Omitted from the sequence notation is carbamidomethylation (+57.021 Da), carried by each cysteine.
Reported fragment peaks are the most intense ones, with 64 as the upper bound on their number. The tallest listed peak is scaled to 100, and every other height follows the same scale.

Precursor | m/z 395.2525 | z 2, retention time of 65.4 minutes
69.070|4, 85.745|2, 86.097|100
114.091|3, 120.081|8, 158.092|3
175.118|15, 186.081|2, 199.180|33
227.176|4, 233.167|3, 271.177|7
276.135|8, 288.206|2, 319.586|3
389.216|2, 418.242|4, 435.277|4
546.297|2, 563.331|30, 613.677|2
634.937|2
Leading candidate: ILGAFLR (toss-up, 50%); alternatively IIGAFLR (toss-up, 50%)
I/L variants: identical fragment masses.
Labelled peaks for the first candidate: L/I immonium at 86.097, F immonium at 120.081, y_1-NH3 at 158.092, y_1 at 175.118, a_2 at 199.180, b_2 at 227.176, y_2-NH3 at 271.177, GAF internal at 276.135, y_2 at 288.206, y_3-NH3 at 418.242, y_3 at 435.277, y_5-NH3 at 546.297, y_5 at 563.331

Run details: Species in the dataset: Streptococcus pneumoniae TIGR4 and Streptococcus pneumoniae D39. Sample details: strain: TIGR4; genotype: wild type; material: cell lysate; extract: size-exclusion fractions 4-5, >10 kDa, SDS-PAGE band. Digestion was done with trypsin. Spectrometer: Q Exactive HF.